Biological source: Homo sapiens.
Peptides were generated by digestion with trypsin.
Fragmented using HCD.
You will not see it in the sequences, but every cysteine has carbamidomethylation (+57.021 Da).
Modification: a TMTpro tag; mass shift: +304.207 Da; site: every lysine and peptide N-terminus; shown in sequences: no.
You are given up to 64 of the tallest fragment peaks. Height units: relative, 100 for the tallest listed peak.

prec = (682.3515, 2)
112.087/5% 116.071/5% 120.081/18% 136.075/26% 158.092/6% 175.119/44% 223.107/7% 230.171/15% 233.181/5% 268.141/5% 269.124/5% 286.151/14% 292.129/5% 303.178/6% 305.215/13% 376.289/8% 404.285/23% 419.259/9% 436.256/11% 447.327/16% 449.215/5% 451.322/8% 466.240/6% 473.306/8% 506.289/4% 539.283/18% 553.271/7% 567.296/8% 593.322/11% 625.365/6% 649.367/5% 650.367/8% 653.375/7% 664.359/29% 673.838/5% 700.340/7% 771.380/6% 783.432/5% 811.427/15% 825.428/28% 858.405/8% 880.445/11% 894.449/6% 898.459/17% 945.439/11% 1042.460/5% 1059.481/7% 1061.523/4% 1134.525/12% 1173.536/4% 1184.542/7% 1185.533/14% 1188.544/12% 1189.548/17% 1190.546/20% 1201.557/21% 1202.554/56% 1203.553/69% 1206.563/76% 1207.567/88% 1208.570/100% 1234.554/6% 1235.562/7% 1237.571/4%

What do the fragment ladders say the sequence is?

In neutral form, the 2+ precursor at m/z 682.3515 has a mass of 1362.688 Da.

Starting from water plus a proton (19.018), the y series reads from the C-terminus:
y1 175.119: +156.101 = R
y2 303.178: +128.059 = Q
y3 466.240: +163.062 = Y
y4 553.271: +87.031 = S
y5 700.340: +147.069 = F
y6 771.380: +71.040 = A
y7 858.405: +87.025 = S
y8 945.439: +87.034 = S
From the end of the y ladder to the whole peptide (MH+): 418.26 = N with the terminal +304.21

b series, read from the N-terminus, starting from a proton (1.007):
b1 419.259: +418.252 = N with the terminal +304.21
b2 506.289: +87.030 = S
b3 593.322: +87.033 = S
b4 664.359: +71.037 = A
b5 811.427: +147.068 = F
b6 898.459: +87.032 = S
b7 1061.523: +163.064 = Y
From the last b ion to the whole peptide (MH+, less water): 284.16 = maybe Q + R; order not shown

The peptide that matches is NSSAFSYQR, with a calculated mass of 1362.685 Da.

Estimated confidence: 0.99
Fragment matches: y1 175.119 | y2 303.178 | y3 466.240 | y4 553.271 | y5 700.340 | y6 771.380 | y7 858.405 | y8 945.439 | b1 419.259 | b2 506.289 | b3 593.322 | b4 664.359 | b5 811.427 | b6 898.459 | b7 1061.523 | y1-NH3 158.092 | y2-NH3 286.151 | y3-NH3 449.215 | b6-H2O 880.445 | a5 783.432 | prec-NH3++ 673.838 | imm R-NH3 112.087 | imm F 120.081 | imm Y 136.075 | whole tag 305.215